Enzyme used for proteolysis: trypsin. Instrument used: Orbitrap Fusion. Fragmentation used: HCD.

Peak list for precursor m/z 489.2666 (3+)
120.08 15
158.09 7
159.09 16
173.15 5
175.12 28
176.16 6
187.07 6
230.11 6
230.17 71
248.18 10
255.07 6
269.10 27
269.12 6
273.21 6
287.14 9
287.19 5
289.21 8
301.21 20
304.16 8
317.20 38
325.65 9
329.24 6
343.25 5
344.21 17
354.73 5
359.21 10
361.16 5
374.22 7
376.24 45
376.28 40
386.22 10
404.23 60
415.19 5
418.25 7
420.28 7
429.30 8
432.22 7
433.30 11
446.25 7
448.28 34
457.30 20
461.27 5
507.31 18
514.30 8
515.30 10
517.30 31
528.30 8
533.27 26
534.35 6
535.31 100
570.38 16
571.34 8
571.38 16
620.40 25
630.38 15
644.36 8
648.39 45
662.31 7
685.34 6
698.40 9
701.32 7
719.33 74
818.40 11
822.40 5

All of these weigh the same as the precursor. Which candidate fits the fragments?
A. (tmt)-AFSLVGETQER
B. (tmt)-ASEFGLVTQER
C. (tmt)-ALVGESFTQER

A, i.e. (tmt)-AFSLVGETQER. Matched b and y fragment ions: 11 for A, 5 for B and 6 for C.

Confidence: 99%
Peak identities: immonium F 120.08; y1-NH3 158.09; y1 175.12; int GE 187.07; int TQ 230.11; intact tag 230.17; a1 273.21; y2-NH3 287.14; b1 301.21; y2 304.16; y3-NH3 415.19; a2 420.28; y3 432.22; b2 448.28; a3 507.31; b3-H2O 517.30; y4 533.27; b3 535.31; a4 620.40; b4-H2O 630.38; b4 648.39; y5 662.31; y6-H2O 701.32; y6 719.33; y7 818.40